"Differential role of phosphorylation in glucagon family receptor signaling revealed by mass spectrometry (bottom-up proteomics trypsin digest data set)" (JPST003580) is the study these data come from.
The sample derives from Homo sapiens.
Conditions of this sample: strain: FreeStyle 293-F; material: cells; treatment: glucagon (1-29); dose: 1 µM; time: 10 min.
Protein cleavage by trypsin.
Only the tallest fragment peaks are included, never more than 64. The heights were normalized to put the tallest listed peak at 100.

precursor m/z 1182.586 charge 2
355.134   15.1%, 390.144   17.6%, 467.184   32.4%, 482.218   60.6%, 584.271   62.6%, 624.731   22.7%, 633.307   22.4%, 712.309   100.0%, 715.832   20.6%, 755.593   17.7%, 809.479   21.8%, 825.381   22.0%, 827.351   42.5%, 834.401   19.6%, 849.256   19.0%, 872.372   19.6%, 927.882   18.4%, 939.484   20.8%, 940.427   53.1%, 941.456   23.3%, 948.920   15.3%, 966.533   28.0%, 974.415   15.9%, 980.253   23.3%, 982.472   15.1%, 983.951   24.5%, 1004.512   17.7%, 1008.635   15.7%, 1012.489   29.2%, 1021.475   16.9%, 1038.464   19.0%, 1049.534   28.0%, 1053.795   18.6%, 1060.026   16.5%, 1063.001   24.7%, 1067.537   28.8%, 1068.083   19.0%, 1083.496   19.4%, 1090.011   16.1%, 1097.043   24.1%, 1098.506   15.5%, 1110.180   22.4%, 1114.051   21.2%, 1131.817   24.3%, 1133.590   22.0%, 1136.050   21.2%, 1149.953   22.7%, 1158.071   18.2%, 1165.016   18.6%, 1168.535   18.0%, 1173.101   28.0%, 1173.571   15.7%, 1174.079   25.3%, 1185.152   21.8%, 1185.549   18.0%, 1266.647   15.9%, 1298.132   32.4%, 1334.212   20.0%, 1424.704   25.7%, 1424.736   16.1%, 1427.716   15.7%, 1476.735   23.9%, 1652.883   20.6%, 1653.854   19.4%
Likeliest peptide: (cam)-DPSQVENLASSLQLITEC(cam)FR (confidence 40%)
Measured neutral mass: 2363.157 Da
Interpreted peaks: [(467.184, "b4-H2O"), (482.218, "y3"), (584.271, "b5"), (712.309, "y5"), (825.381, "y6"), (827.351, "b7"), (940.427, "b8"), (1004.512, "y17++"), (1098.506, "b10"), (1173.571, "precursor-H2O++"), (1174.079, "precursor-NH3++"), (1185.549, "b11"), (1266.647, "y10"), (1424.736, "y12")]